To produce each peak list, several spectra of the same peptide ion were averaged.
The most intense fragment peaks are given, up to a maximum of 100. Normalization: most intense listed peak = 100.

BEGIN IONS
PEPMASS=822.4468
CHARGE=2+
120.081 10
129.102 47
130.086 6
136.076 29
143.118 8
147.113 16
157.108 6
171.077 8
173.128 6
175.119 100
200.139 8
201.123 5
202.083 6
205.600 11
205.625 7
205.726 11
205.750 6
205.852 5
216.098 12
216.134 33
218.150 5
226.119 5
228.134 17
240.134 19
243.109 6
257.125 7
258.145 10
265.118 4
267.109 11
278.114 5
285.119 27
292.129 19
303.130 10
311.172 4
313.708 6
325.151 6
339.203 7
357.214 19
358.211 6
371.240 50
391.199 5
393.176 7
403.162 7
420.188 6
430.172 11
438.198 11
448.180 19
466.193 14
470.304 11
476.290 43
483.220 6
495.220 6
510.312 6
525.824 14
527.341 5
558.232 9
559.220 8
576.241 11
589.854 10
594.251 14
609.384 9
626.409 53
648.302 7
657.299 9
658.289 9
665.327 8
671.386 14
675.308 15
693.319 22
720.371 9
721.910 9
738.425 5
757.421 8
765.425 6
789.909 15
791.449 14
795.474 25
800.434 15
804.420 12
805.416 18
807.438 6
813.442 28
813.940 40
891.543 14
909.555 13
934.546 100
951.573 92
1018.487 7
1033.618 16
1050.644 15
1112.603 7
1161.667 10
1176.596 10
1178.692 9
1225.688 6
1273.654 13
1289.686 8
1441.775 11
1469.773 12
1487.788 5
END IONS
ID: GGSTYQVPVEVRPVR [99%]
Matched intensity: 61%
Backbone bonds with an ion: 10 of 14
Protein match: Small ribosomal subunit protein uS7 (rpsG, P02359)
Interpreted peaks:
- y1, 175.119
- y3, 371.240
- y4, 527.341
- y5, 626.409
- y8, 951.573
- y8(2+), 476.290
- y9, 1050.644
- y9(2+), 525.824
- y10, 1178.692
- y10(2+), 589.854
- y11(2+), 671.386
- y12(2+), 721.910
- y13(2+), 765.425
- b3, 202.083
- b4, 303.130
- b5, 466.193
- b6, 594.251
- b7, 693.319
- b10, 1018.487
- b12, 1273.654
- b14, 1469.773
- y1-H2O, 157.108
- y4-NH3, 510.312
- y5-NH3, 609.384
- y6-NH3, 738.425
- y8-NH3, 934.546
- y9-NH3, 1033.618
- y10-NH3, 1161.667
- b4-H2O, 285.119
- b5-H2O, 448.180
- b6-H2O, 576.241
- b7-H2O, 675.308
- a5, 438.198
- a7, 665.327
- a14, 1441.775
- prec-H2O(2+), 813.442
- prec-NH3(2+), 813.940
- int(QV-CO), 200.139
- int(QV), 228.134
- int(TY), 265.118
- int(YQ), 292.129
- int(YQV), 391.199
- int(TYQ), 393.176
- imm Y, 136.076

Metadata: Derived from Escherichia coli. Precursors were fragmented using HCD.